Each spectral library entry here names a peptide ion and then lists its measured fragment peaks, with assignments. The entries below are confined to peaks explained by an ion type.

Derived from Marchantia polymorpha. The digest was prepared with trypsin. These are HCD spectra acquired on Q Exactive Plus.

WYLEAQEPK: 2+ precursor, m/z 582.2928
1) (101.071; 113) (imm(Q))
2) (102.055; 55) (imm(E))
3) (129.102; 210) (y1-H2O)
4) (130.086; 61) (y1-NH3)
5) (136.075; 245) (imm(Y))
6) (147.112; 181) (y1)
7) (159.091; 838) (imm(W))
8) (226.155; 94) (y2-H2O)
9) (244.165; 583) (y2)
10) (251.139; 39) (y4++)
11) (311.134; 43) (internal-EAQ-H2O)
12) (322.154; 1000) (a2)
13) (329.145; 130) (internal-EAQ)
14) (350.148; 277) (b2)
15) (355.197; 162) (y3-H2O)
16) (373.207; 65) (y3)
17) (442.228; 66) (internal-LEAQ)
18) (458.187; 42) (internal-EAQE)
19) (463.231; 39) (b3)
20) (501.264; 65) (y4)
21) (572.302; 319) (y5)
22) (683.332; 74) (y6-H2O)
23) (701.344; 446) (y6)
24) (814.428; 916) (y7)
25) (977.491; 369) (y8)
Probability: 99%

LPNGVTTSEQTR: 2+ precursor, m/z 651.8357
1) (158.092; 54) (y1-NH3)
2) (172.072; 57) (internal-NG)
3) (175.118; 253) (y1)
4) (183.149; 227) (a2)
5) (184.108; 24) (internal-PN-CO)
6) (211.144; 138) (b2)
7) (212.102; 176) (internal-PN)
8) (259.140; 215) (y2-NH3)
9) (269.124; 175) (internal-PNG)
10) (271.140; 43) (internal-NGV)
11) (276.167; 63) (y2)
12) (325.187; 75) (b3)
13) (368.193; 154) (internal-PNGV)
14) (382.208; 94) (b4)
15) (404.225; 63) (y3)
16) (453.280; 159) (a5)
17) (464.248; 26) (b5-NH3)
18) (481.276; 107) (b5)
19) (586.287; 166) (y11-H2O++)
20) (586.782; 157) (y11-NH3++)
21) (595.293; 785) (y11++)
22) (620.299; 166) (y5)
23) (642.833; 87) (prec-H2O++)
24) (643.325; 145) (prec-NH3++)
25) (721.343; 202) (y6)
26) (822.393; 1000) (y7)
27) (921.458; 154) (y8)
28) (978.481; 352) (y9)
29) (1075.501; 40) (y10-NH3)
30) (1092.526; 512) (y10)
31) (1189.570; 83) (y11)
Probability: 99%

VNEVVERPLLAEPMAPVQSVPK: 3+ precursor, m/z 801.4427
1) (101.071; 64) (imm(Q))
2) (102.055; 132) (imm(E))
3) (129.102; 135) (y1-H2O)
4) (130.085; 46) (y1-NH3)
5) (147.112; 111) (y1)
6) (169.097; 130) (internal-AP)
7) (169.133; 91) (internal-PV-CO)
8) (173.091; 51) (internal-AE-CO)
9) (185.128; 56) (internal-LA)
10) (186.122; 55) (a2)
11) (197.091; 155) (b2-NH3)
12) (197.128; 77) (internal-PV)
13) (201.086; 176) (internal-AE)
14) (201.105; 253) (internal-PM-CO)
15) (211.143; 48) (internal-PL)
16) (214.118; 681) (b2)
17) (226.081; 60) (internal-NE-H2O)
18) (226.154; 68) (y2-H2O)
19) (229.099; 331) (internal-PM)
20) (244.092; 188) (internal-NE)
21) (244.165; 787) (y2)
22) (298.138; 71) (internal-AEP)
23) (300.136; 331) (internal-PMA)
24) (315.165; 66) (a3)
25) (325.149; 51) (b3-H2O)
26) (325.185; 265) (internal-PVQ)
27) (326.132; 127) (b3-NH3)
28) (343.160; 762) (b3)
29) (377.725; 178) (y7++)
30) (396.221; 50) (internal-APVQ)
31) (412.218; 80) (internal-PVQS)
32) (413.243; 81) (y8++)
33) (414.230; 78) (a4)
34) (425.204; 115) (b4-NH3)
35) (430.263; 64) (y4)
36) (442.228; 238) (b4)
37) (511.287; 121) (internal-PVQSV)
38) (518.791; 61) (b9++)
39) (527.290; 854) (y10++)
40) (541.291; 58) (b5)
41) (558.324; 79) (y5)
42) (575.333; 101) (b10++)
43) (610.855; 73) (b11++)
44) (624.315; 71) (internal-PMAPVQ)
45) (675.367; 56) (b12++)
46) (754.443; 786) (y7)
47) (825.480; 452) (y8)
48) (931.516; 120) (y17++)
49) (956.516; 209) (y9)
50) (981.045; 318) (y18++)
51) (1030.579; 184) (y19++)
52) (1036.575; 159) (b9)
53) (1053.573; 1000) (y10)
54) (1095.104; 212) (y20++)
55) (1149.659; 130) (b10)
56) (1182.616; 71) (y11)
57) (1253.653; 82) (y12)
58) (1321.744; 143) (a12)
59) (1349.738; 850) (b12)
Probability: 99%

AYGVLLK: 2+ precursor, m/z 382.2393
1) (129.102; 134) (y1-H2O)
2) (130.086; 53) (y1-NH3)
3) (136.075; 1000) (imm(Y))
4) (147.112; 177) (y1)
5) (157.097; 45) (internal-GV)
6) (199.180; 32) (internal-LL-CO)
7) (207.112; 852) (a2)
8) (213.160; 11) (internal-VL)
9) (221.092; 23) (internal-YG)
10) (227.175; 17) (internal-LL)
11) (235.107; 78) (b2)
12) (242.185; 38) (y2-H2O)
13) (260.196; 207) (y2)
14) (270.181; 386) (internal-GVL)
15) (292.129; 30) (b3)
16) (320.159; 58) (internal-YGV)
17) (346.721; 22) (y6++)
18) (355.270; 37) (y3-H2O)
19) (373.280; 120) (y3)
20) (433.244; 26) (internal-YGVL)
21) (472.350; 31) (y4)
22) (529.370; 592) (y5)
23) (692.431; 152) (y6)
Probability: 99%

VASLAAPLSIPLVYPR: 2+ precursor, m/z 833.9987
1) (136.075; 15) (imm(Y))
2) (143.117; 17) (a2)
3) (171.112; 51) (b2)
4) (173.128; 20) (internal-SL-CO)
5) (175.118; 22) (y1)
6) (183.149; 16) (internal-PL-CO)
7) (185.128; 15) (internal-LA)
8) (201.122; 27) (internal-SL)
9) (211.145; 22) (internal-PL)
10) (240.132; 63) (b3-H2O)
11) (254.148; 51) (internal-ASL-H2O)
12) (256.165; 15) (internal-LAA)
13) (258.143; 63) (b3)
14) (272.158; 69) (internal-ASL)
15) (280.164; 11) (internal-PLS-H2O)
16) (282.180; 13) (internal-APL)
17) (298.176; 18) (internal-PLS)
18) (310.212; 18) (internal-PLV)
19) (343.195; 106) (internal-ASLA)
20) (343.233; 18) (a4)
21) (353.217; 47) (b4-H2O)
22) (369.212; 17) (internal-APLS)
23) (371.230; 23) (b4)
24) (411.258; 12) (internal-PLSI)
25) (424.253; 108) (b5-H2O)
26) (435.233; 52) (y3)
27) (442.265; 65) (b5)
28) (485.306; 28) (a6)
29) (495.290; 75) (b6-H2O)
30) (513.300; 42) (b6)
31) (577.849; 38) (y10++)
32) (744.436; 202) (y6)
33) (857.523; 40) (y7)
34) (944.551; 85) (y8)
35) (1057.639; 37) (y9)
36) (1154.687; 1000) (y10)
37) (1225.726; 228) (y11)
38) (1296.761; 127) (y12)
Probability: 99%

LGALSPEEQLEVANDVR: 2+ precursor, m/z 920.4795
1) (101.071; 21) (imm(Q))
2) (102.056; 18) (imm(E))
3) (157.134; 29) (internal-AL-CO)
4) (171.113; 122) (b2)
5) (175.119; 69) (y1)
6) (183.113; 17) (internal-LS-H2O)
7) (185.129; 26) (internal-AL)
8) (199.108; 25) (internal-PE-CO)
9) (201.123; 54) (internal-LS)
10) (214.156; 15) (a3)
11) (215.140; 16) (internal-LE-CO)
12) (227.102; 51) (internal-PE)
13) (242.150; 354) (b3)
14) (243.133; 17) (internal-LE)
15) (272.162; 21) (internal-ALS)
16) (274.187; 276) (y2)
17) (314.135; 20) (internal-SPE)
18) (327.239; 110) (a4)
19) (329.181; 211) (internal-GALS)
20) (355.234; 35) (b4)
21) (356.146; 53) (internal-PEE)
22) (389.215; 23) (y3)
23) (414.271; 77) (a5)
24) (424.256; 81) (b5-H2O)
25) (442.266; 97) (b5)
26) (484.204; 49) (internal-PEEQ)
27) (503.257; 60) (y4)
28) (574.293; 185) (y5)
29) (597.291; 31) (internal-PEEQL)
30) (673.363; 137) (y6)
31) (690.844; 25) (y12-H2O++)
32) (691.338; 36) (y12-NH3++)
33) (699.846; 362) (y12++)
34) (726.336; 33) (internal-PEEQLE)
35) (743.361; 111) (y13++)
36) (779.395; 18) (b8-H2O)
37) (797.406; 29) (b8)
38) (802.404; 169) (y7)
39) (911.470; 42) (prec-H2O++)
40) (915.489; 153) (y8)
41) (1043.549; 103) (y9)
42) (1172.591; 113) (y10)
43) (1301.643; 70) (y11)
44) (1380.678; 21) (y12-H2O)
45) (1381.669; 34) (y12-NH3)
46) (1398.686; 1000) (y12)
47) (1467.705; 26) (y13-H2O)
48) (1485.717; 309) (y13)
49) (1598.792; 19) (y14)
Probability: 99%